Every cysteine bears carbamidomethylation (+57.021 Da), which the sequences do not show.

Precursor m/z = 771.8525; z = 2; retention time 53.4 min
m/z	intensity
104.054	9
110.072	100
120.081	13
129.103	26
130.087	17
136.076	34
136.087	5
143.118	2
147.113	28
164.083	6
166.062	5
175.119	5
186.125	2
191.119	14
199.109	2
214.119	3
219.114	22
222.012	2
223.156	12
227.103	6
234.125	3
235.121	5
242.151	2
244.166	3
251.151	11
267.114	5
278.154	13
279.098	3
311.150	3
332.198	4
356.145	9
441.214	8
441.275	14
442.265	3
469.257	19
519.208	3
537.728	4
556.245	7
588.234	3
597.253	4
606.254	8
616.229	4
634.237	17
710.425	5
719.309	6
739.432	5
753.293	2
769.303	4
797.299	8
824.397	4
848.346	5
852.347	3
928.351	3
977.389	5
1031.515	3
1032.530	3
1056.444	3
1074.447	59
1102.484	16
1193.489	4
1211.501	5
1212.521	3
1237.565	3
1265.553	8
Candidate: AFLHPEEYDYMK (near certain)
Share of listed intensity explained: 83%; Bonds covered: 10 of 11; Taxon: Homo sapiens; Measured neutral mass: 1541.690 Da
Fragment assignments:
104.054	9	imm(M)
110.072	100	imm(H)
120.081	13	imm(F)
129.103	26	y1-H2O
130.087	17	y1-NH3
136.076	34	imm(Y)
136.087	5	?
143.118	2	?
147.113	28	y1
164.083	6	?
166.062	5	?
175.119	5	?
186.125	2	?
191.119	14	a2
199.109	2	internal-PE-CO
214.119	3	?
219.114	22	b2
222.012	2	?
223.156	12	internal-LH-CO
227.103	6	internal-PE
234.125	3	?
235.121	5	internal-HP
242.151	2	?
244.166	3	?
251.151	11	internal-LH
267.114	5	?
278.154	13	y2
279.098	3	internal-YD
311.150	3	?
332.198	4	b3
356.145	9	internal-PEE
441.214	8	y3
441.275	14	?
442.265	3	?
469.257	19	b4
519.208	3	internal-PEEY
537.728	4	y8^2+
556.245	7	y4
588.234	3	?
597.253	4	y9-H2O^2+
606.254	8	y9^2+
616.229	4	?
634.237	17	internal-PEEYD
710.425	5	?
719.309	6	y5
739.432	5	?
753.293	2	?
769.303	4	?
797.299	8	internal-PEEYDY
824.397	4	b7
848.346	5	y6
852.347	3	?
928.351	3	?
977.389	5	y7
1031.515	3	?
1032.530	3	?
1056.444	3	y8-H2O
1074.447	59	y8
1102.484	16	b9
1193.489	4	y9-H2O
1211.501	5	y9
1212.521	3	?
1237.565	3	?
1265.553	8	b10

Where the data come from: Derived from Homo sapiens. Sample details: material: liver tissue; method: LC-MS/MS, Q Exactive HF. Fragmentation by HCD.